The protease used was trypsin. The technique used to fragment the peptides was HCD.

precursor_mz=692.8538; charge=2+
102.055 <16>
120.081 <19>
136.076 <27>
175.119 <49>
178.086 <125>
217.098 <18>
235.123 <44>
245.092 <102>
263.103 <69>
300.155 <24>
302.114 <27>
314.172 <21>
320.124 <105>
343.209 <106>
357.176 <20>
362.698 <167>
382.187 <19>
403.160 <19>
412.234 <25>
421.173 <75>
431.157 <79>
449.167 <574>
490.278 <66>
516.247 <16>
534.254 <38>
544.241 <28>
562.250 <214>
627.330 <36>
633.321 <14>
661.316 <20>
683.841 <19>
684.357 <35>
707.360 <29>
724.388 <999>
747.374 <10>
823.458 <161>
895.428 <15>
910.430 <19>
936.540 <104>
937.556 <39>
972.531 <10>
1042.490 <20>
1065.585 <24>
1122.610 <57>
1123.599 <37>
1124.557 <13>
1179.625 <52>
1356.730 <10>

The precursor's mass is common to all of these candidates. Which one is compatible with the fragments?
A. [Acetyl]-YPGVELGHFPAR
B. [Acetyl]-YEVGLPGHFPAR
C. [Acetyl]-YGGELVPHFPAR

Chosen: C ([Acetyl]-YGGELVPHFPAR).

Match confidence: 99%
Ion assignments: {"724.388": "y_6", "449.167": "b_4", "562.250": "b_5", "362.698": "y_6++", "823.458": "y_7", "178.086": "a_1", "343.209": "y_3", "320.124": "b_3", "936.540": "y_8", "245.092": "b_2-H2O", "431.157": "b_4-H2O", "421.173": "a_4", "263.103": "b_2", "490.278": "y_4", "1122.610": "y_10", "1179.625": "y_11", "175.119": "y_1", "534.254": "a_5", "627.330": "y_5", "707.360": "y_6-NH3", "544.241": "b_5-H2O", "302.114": "b_3-H2O", "136.076": "imm. Y", "412.234": "y_7++", "1065.585": "y_9", "300.155": "internal-GEL", "357.176": "internal-GGEL", "1042.490": "b_9", "661.316": "b_6", "382.187": "internal-PHF", "120.081": "imm. F", "102.055": "imm. E", "895.428": "b_8", "633.321": "a_6"}